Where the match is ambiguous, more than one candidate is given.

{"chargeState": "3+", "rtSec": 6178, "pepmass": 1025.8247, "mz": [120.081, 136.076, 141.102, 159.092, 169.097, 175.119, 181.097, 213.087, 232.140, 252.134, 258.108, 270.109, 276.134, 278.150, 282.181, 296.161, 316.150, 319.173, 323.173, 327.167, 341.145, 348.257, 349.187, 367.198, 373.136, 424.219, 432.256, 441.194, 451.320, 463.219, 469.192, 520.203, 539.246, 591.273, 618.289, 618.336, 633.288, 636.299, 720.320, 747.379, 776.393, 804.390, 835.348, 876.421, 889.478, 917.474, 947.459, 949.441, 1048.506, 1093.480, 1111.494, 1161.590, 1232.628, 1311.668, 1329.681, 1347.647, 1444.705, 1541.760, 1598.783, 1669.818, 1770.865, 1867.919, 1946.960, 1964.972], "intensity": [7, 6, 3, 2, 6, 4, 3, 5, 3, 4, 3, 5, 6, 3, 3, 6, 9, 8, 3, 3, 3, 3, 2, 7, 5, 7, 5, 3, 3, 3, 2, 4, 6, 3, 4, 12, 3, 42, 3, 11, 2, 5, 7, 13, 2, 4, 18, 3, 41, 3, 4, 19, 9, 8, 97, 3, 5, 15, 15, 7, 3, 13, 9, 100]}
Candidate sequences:
#1 SDLFQEDLYPPTAGPDPALTAEEWLSGR, probability 99%
Modifications: none
Formula: C138H203N33O47
Theoretical neutral mass: 3074.4509 Da
Error: +0.4 ppm
Matched intensity: 86%
Backbone bonds with an ion: 24 of 27
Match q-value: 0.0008
From protein: Coronin-1A (Coro1a, Q91ZN1)
Organism: Rattus norvegicus
Precursor neutral mass: 3074.452 Da
Residues the ladder does not order: S1-L3, L8-Y9
Fragment matches:
mz,ion
120.081,Imm-F
136.076,Imm-Y
141.102,int(PA-CO)
159.092,Imm-W
169.097,int(PA)
175.119,y1+
213.087,int(PD)
232.140,y2+
258.108,int(QE)
270.109,int(GPD)
276.134,int(FQ)
278.150,int(PPT-H2O)
282.181,int(PAL)
296.161,int(PPT)
316.150,b3+
319.173,y3+
327.167,int(PTAG)
341.145,int(AGPD)
367.198,int(PPTA)
373.136,int(QED)
424.219,int(PPTAG)
432.256,y4+
463.219,b4+
520.203,int(FQED)
539.246,int(PTAGPD)
591.273,b5+
618.336,y5+
720.320,b6+
747.379,y6+
835.348,b7+
876.421,y7+
947.459,y8+
1048.506,y9+
1093.480,b9-H2O+
1111.494,b9+
1161.590,y10+
1232.628,y11+
1311.668,y12-H2O+
1329.681,y12+
1444.705,y13+
1541.760,y14+
1598.783,y15+
1669.818,y16+
1770.865,y17+
1867.919,y18+
1946.960,y19-H2O+
1964.972,y19+

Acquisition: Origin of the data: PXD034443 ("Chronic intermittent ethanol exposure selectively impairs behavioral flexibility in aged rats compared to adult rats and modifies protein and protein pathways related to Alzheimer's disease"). The sample was obtained from Rattus norvegicus. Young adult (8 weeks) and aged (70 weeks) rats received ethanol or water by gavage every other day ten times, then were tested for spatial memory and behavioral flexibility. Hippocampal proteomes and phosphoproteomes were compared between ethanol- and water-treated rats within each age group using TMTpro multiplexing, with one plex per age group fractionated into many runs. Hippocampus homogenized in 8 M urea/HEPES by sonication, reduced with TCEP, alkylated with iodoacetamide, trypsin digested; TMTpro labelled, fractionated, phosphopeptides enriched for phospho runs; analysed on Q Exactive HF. Conditions of this sample: material: hippocampus; time: young adult (8 weeks old at start); tmt mix: ethanol gavage and water gavage rats; fraction: 11. The digestion used trypsin. Instrument used: Q Exactive HF.